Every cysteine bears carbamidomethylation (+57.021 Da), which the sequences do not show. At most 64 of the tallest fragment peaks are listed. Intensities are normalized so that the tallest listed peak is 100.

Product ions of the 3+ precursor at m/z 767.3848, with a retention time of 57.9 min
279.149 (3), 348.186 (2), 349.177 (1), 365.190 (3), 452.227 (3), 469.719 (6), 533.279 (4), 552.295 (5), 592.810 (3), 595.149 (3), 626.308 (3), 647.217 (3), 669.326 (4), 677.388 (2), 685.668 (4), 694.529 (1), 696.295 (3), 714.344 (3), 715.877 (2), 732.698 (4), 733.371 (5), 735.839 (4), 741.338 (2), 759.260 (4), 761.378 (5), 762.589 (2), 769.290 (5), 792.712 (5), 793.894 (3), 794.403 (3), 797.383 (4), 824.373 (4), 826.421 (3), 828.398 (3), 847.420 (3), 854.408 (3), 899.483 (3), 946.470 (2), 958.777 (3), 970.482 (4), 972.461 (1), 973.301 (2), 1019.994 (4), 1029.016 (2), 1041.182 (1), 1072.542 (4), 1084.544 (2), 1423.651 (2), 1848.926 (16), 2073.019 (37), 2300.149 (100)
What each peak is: precursor 2300.149; y17 2073.019; y15 1848.926; precursor-H2O+++ 761.378; b8 970.482; b17++ 1019.994; b5-H2O 533.279; y13++ isotope 794.403; b3 365.190; y13++ 793.894; b6 714.344; b4 452.227; y9 1084.544
Top hit: NIHSVYQQFVHTVENNKDK
P(correct): 90%
PTMs: none | Elemental formula: C101H154N30O32 | Calculated mass: 2299.1345 Da | Precursor mass error: -0.9 ppm | Explained intensity: 62% | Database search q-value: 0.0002 | Source protein: Lipoprotein (SAMN05444388_102581, A0A1M5JKR2) | Observed mass: 2299.133 Da | Residues whose order the peaks leave open: N1-I2, V5-Y6, F9-V10, H11-K17, D18-K19

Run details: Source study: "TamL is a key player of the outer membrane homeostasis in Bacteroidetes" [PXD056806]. This sample is of Flavobacterium johnsoniae origin. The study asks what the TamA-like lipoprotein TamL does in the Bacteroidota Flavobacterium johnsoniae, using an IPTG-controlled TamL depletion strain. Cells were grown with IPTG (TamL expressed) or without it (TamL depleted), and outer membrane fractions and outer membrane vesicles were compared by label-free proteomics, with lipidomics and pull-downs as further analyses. The sample: medium: CYE medium. enzyme=trypsin. Analysis was carried out on timsTOF Pro.